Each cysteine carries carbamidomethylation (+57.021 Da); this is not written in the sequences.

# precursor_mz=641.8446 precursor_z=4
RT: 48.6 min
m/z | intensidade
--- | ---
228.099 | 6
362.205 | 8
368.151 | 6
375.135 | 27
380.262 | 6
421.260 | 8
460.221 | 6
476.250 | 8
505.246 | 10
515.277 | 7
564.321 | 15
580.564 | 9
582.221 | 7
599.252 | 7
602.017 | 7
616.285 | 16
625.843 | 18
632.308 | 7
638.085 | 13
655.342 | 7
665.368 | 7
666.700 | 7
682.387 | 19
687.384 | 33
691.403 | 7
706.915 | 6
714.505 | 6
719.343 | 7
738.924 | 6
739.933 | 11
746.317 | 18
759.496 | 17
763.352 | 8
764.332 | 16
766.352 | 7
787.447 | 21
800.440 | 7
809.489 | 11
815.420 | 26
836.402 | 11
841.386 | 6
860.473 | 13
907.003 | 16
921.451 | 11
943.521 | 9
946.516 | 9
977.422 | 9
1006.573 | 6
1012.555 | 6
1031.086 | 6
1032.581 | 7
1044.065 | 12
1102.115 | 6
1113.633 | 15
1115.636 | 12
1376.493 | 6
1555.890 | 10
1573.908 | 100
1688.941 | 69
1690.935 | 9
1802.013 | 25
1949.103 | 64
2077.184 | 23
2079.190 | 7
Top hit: MENLQFIDPLLHGIKPIENNTK, probability 99%
Mods: none
Elemental formula: C115H186N30O34S
Monoisotopic mass: 2563.3468 Da
Error: +1.0 ppm
Source protein: PrgI family protein (SAMN05444388_11241, A0A1M5TU18)
Species: Flavobacterium johnsoniae
Neutral mass: 2563.349 Da
Fragment matches: y3+ (362.205), b3+ (375.135), int(LLHG) (421.260), y4+ (476.250), b5-NH3+ (599.252), b5+ (616.285), y11++ (625.843), y12++ (682.387), y13++ (738.924), b6-NH3+ (746.317), b6+ (763.352), y14++ (787.447), y7+ (815.420), y8+ (943.521), y10+ (1113.633), y14-H2O+ (1555.890), y14+ (1573.908), y15+ (1688.941), y16+ (1802.013), y17+ (1949.103), y18+ (2077.184)

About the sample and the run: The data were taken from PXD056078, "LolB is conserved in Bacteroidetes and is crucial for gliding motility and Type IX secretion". Taxonomy: Flavobacterium johnsoniae. enzyme=trypsin. Instrument of acquisition: timsTOF Pro.